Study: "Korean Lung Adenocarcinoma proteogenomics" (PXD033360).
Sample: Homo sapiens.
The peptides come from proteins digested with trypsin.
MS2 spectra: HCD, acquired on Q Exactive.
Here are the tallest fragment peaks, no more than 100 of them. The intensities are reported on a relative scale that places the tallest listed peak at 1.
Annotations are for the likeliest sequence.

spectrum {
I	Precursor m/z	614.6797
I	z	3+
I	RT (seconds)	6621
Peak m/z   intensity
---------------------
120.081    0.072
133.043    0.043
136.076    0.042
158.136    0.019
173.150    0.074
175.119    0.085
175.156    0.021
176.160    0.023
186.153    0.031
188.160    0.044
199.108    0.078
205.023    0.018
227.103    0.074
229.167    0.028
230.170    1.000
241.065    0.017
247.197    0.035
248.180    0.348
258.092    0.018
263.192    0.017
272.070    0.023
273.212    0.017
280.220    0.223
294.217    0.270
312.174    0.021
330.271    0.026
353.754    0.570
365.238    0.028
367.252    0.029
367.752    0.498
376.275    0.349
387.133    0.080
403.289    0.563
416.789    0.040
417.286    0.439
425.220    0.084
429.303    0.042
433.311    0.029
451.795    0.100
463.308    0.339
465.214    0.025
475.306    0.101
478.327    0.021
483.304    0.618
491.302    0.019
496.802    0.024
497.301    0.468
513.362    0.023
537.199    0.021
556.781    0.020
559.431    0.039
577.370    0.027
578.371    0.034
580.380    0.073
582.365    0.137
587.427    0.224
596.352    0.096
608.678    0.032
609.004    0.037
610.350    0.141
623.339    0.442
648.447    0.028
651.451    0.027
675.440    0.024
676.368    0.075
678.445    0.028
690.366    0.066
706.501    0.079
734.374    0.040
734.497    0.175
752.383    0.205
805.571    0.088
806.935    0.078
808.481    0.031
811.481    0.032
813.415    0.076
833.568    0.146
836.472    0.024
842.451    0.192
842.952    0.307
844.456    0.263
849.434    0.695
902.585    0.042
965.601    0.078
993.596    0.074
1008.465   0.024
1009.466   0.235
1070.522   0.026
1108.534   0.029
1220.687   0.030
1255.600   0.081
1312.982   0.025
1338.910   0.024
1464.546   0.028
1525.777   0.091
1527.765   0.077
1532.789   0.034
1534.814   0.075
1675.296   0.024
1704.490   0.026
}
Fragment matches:
- y1, 376.275
- y2, 463.308
- y3, 623.339
- y3++, 312.174
- y4, 752.383
- y5, 849.434
- y5++, 425.220
- y6, 1009.466
- y7, 1108.534
- y8, 1255.600
- b1, 587.427
- b1++, 294.217
- b2, 734.497
- b2++, 367.752
- b3, 833.568
- b3++, 417.286
- b4, 993.596
- b4++, 497.301
- b6++, 610.350
- b7++, 690.366
- y4-H2O, 734.374
- a1, 559.431
- a2, 706.501
- a3, 805.571
- a4, 965.601
- precursor-H2O+++, 608.678
- precursor-NH3+++, 609.004
- PE-CO internal, 199.108
- PE internal, 227.103
- C(cam)P internal, 258.092
- C(cam)PE internal, 387.133
- imm(F), 120.081
- imm(C(cam)), 133.043
- whole tag, 230.170
ID: (tmt)-K(tmt)FVC(cam)PEC(cam)SK(tmt) (0.99)
Molecular formula: C73[13C]12H139N16[15N]3O21S2; Bond coverage: 8 of 8; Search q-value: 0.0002; Measured neutral mass: 1841.017 Da; Order not fixed by the main ion series: none